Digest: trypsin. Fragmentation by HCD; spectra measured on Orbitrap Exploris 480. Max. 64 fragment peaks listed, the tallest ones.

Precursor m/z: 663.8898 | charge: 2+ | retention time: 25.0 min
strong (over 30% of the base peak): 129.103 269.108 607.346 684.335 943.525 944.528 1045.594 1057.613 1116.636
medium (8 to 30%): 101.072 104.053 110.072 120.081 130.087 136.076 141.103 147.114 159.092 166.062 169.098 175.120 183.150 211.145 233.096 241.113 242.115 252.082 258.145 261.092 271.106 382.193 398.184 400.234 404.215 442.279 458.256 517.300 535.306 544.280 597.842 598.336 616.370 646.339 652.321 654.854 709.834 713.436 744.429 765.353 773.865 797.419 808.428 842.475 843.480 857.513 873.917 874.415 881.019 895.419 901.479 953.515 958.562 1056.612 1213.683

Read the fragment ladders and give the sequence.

Converting the precursor at m/z 663.8898 (2+) to neutral mass gives 1325.765 Da.

The y ladder begins at 19.018 (water plus a proton) and is read from the C-terminus:
y1 147.114: +128.096 = K
y(n) 404.215: +257.101 = perhaps A + W, or E + Q (order unknown)
y(n) 517.300: +113.085 = L/I
y(n) 616.370: +99.070 = V
y(n) 744.429: +128.059 = Q
y(n) 857.513: +113.084 = L/I
y(n) 958.562: +101.049 = T
y(n) 1045.594: +87.032 = S
y(n) 1116.636: +71.042 = A
y(n) 1213.683: +97.047 = P
Intact peptide (MH+) less the final y ion: 113.09 = L/I

That gives LPASTLQVL<gap 257.101>K; these steps do not settle the rest. Read L as L or I.

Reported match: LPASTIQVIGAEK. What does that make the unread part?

GAE accounts for the 257.101 gap (calc. 257.101).
Calculated mass 1325.755 Da; observed 1325.765 Da.

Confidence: 0.99
Matched peaks: y1 147.114, y4 404.215, y5 517.300, y6 616.370, y7 744.429, y8 857.513, y9 958.562, y10 1045.594, y11 1116.636, y12 1213.683, y12(2+) 607.346, b2 211.145, y1-18 129.103, y1-17 130.087, y2-18 258.145, y12-18(2+) 598.336, a2 183.150, imm. Q 101.072
Another precursor seems to contribute: MHITETGLPGLR [z=2] - y1 175.120, b2 269.108, b3 382.193, y4 442.279, y7 713.436, y8 842.475, y9 943.525, y10 1056.612